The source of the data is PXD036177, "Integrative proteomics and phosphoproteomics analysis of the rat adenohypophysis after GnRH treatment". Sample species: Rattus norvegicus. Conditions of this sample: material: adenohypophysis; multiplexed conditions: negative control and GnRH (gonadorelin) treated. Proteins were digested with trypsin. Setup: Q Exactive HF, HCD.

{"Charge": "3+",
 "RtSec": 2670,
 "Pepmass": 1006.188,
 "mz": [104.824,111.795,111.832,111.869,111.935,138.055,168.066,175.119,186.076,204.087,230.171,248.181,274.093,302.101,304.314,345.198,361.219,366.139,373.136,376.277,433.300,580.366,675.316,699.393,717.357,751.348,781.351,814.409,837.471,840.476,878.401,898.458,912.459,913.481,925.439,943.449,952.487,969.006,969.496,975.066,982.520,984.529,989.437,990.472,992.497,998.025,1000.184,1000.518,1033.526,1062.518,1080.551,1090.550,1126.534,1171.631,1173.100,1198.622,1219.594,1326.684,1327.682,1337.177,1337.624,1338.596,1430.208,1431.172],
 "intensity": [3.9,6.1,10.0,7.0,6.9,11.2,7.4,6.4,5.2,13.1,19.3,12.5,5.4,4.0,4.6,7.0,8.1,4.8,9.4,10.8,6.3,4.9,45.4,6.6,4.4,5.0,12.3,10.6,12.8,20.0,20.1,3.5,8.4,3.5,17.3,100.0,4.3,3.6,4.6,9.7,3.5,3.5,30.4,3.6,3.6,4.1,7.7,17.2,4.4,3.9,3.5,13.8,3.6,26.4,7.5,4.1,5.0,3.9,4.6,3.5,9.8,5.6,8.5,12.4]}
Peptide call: [TMT6plex]-DSQDPYSSLDK[TMT6plex]ELQDQEFGK[TMT6plex], probability 0.99
Modifications: a TMT 6/10/11-plex tag on the N-terminus, a TMT 6/10/11-plex tag on K11 and a TMT 6/10/11-plex tag on K20 | Backbone bonds with an ion: 11 of 19 | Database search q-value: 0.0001 | Protein: Tankyrase 1 binding protein 1 (Tnks1bp1, D3ZF26) | Residues: 840-859 | Precursor neutral mass: 3015.542 Da
Assigned peaks:
| m/z | ion |
|---|---|
| 376.277 | y1 |
| 433.300 | y2 |
| 580.366 | y3 |
| 837.471 | y5 |
| 952.487 | y6 |
| 1080.551 | y7 |
| 840.476 | y10^2 |
| 998.025 | y13^2 |
| 1171.631 | y16^2 |
| 345.198 | b1 |
| 675.316 | b4 |
| 1337.624 | b10 |
| 912.459 | b12^2 |
| 969.006 | b13^2 |
| 1090.550 | b15^2 |
| 1327.682 | y19-H2O^2 |
| 1000.184 | precursor-H2O^3 |
| 1000.518 | precursor-NH3^3 |
| 373.136 | int. DQE |
| 230.171 | cleaved tag |